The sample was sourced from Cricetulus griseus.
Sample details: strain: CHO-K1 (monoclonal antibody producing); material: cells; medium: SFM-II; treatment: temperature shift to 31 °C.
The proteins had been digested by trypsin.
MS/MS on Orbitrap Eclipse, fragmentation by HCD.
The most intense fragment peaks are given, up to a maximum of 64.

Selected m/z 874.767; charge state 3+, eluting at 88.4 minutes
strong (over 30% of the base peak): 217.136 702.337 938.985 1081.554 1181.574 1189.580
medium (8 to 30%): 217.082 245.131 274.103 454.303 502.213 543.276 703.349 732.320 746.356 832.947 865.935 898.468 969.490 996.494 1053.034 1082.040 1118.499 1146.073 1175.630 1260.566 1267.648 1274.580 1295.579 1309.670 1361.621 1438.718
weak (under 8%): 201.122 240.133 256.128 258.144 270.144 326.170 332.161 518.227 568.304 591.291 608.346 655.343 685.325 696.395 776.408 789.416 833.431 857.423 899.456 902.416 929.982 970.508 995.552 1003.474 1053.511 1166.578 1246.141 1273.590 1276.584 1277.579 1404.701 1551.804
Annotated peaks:
| m/z | ion |
|---|---|
| 201.122 | internal IS |
| 217.082 | internal SE |
| 217.136 | a2 |
| 245.131 | b2 |
| 258.144 | y2-H2O |
| 274.103 | internal SEG |
| 326.170 | internal LDP |
| 332.161 | b3 |
| 518.227 | b5 |
| 591.291 | y12++ |
| 655.343 | y13++ |
| 685.325 | y7-NH3 |
| 696.395 | internal PDLLEK |
| 702.337 | y7 |
| 776.408 | y15++ |
| 832.947 | y16++ |
| 898.468 | y9 |
| 929.982 | y18-H2O++ |
| 938.985 | y18++ |
| 969.490 | y10 |
| 996.494 | y19++ |
| 1053.034 | y20++ |
| 1053.511 | b10-H2O |
| 1081.554 | y21++ |
| 1146.073 | y22++ |
| 1166.578 | b11-H2O |
| 1181.574 | y12 |
| 1189.580 | y23++ |
| 1246.141 | y24++ |
| 1309.670 | y13 |
| 1438.718 | y14 |
| 1551.804 | y15 |
Best candidate: MISEGLDPDLLEKPDAPVPNGASEK [0.99]
Formula: C113H184N28O41S; Theoretical neutral mass: 2621.2894 Da; Explained intensity: 69%; Backbone bonds with an ion: 15 of 24; Measured neutral mass: 2621.279 Da; Order not shown by the fragments: P8-D9, P14-D15, P17-V18, P19-K25